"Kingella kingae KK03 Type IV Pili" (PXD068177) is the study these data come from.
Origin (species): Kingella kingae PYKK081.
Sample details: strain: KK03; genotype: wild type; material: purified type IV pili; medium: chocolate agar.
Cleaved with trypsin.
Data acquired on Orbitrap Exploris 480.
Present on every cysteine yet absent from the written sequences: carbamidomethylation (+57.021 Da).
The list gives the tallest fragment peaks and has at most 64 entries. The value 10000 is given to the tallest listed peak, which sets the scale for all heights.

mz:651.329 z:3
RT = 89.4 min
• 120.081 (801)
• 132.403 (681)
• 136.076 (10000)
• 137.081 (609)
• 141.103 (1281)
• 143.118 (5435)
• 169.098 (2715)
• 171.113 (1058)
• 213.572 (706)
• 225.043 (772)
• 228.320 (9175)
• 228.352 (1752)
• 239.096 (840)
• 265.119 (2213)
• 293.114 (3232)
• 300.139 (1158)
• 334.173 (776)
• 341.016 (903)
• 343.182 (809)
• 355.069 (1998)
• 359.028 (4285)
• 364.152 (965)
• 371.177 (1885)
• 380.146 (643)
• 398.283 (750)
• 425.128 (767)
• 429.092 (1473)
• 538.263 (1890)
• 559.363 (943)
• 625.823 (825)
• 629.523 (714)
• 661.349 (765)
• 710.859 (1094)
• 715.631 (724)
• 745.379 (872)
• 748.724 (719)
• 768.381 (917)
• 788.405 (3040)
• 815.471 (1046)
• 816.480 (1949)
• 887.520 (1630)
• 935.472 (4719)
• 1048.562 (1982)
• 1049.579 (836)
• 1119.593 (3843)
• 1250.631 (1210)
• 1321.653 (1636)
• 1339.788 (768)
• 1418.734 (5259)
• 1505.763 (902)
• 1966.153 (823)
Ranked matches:
- GIYEAPAMALFHIAYER (firm)
Modifications: none
Bonds covered: 11 of 16
Protein match: Argininosuccinate synthase (argG, A0AAX2J218)
Location: 292-308
Neutral mass: 1950.965 Da
Order taken from the database: G1-I2, H12-I13, A14-R17
Peak annotations:
ion	m/z
y_4	538.263
y_6	788.405
y_7	935.472
y_8	1048.562
y_9	1119.593
y_10	1250.631
y_10^2+	625.823
y_11	1321.653
y_11^2+	661.349
y_12	1418.734
y_13^2+	745.379
b_2	171.113
b_3	334.173
a_2	143.118
internal AP-CO	141.103
internal AP	169.098
internal YE-CO	265.119
internal YE	293.114
internal PAM	300.139
internal YEA	364.152
internal APAM	371.177
imm(F)	120.081
imm(Y)	136.076
imm(Y) isotope	137.081